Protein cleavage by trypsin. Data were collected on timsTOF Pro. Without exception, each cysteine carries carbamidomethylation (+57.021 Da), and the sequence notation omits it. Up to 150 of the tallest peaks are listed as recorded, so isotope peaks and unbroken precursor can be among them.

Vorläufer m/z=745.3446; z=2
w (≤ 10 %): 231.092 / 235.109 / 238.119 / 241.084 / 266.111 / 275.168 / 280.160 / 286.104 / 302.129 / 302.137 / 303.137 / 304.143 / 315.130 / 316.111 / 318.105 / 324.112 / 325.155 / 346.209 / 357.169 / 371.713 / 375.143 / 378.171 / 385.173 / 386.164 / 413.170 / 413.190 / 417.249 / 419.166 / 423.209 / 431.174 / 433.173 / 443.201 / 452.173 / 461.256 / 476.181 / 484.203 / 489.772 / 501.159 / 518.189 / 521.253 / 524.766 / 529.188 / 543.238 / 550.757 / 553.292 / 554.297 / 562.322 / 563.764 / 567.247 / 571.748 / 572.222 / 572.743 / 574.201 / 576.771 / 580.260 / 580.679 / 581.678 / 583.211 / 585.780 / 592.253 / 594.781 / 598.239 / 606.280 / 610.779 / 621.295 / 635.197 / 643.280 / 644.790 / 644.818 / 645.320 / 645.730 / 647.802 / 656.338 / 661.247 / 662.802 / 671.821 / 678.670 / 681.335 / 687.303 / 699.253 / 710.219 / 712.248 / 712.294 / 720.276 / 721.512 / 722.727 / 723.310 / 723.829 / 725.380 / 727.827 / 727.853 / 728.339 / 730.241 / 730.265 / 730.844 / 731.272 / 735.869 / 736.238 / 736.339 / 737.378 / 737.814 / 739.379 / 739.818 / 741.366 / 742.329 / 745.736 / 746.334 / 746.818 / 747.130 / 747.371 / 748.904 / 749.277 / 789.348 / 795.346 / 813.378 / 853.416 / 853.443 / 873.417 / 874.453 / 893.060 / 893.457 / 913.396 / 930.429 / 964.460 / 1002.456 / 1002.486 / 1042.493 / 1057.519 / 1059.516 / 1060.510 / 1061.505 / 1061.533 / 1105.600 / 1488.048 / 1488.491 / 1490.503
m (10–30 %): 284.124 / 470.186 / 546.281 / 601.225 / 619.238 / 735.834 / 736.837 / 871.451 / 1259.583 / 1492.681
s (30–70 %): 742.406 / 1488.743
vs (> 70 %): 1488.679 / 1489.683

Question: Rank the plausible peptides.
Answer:
* ETAEGMEPVEAAQK: near certain

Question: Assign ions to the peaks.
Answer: y2 (275.168), y3 (346.209), y4 (417.249), y5 (546.281), y7 (742.406), y7 2+ (371.713), y8 (871.451), y9 (1002.486), y10 (1059.516), y11 2+ (594.781), y12 (1259.583), b3 (302.137), b4 (431.174), b6 (619.238), y7-NH3 (725.380), y8-H2O (853.443), y10-NH3 (1042.493), y10-H2O 2+ (521.253), y11-H2O 2+ (585.780), y12-H2O 2+ (621.295), y13-H2O 2+ (671.821), b3-H2O (284.124), b4-H2O (413.170), b5-H2O (470.186), b6-H2O (601.225), b7-H2O (730.265), p (1489.683), y10 isotope (1060.510), y10 2nd isotope (1061.505)

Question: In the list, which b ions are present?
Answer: b3, b4 and b6.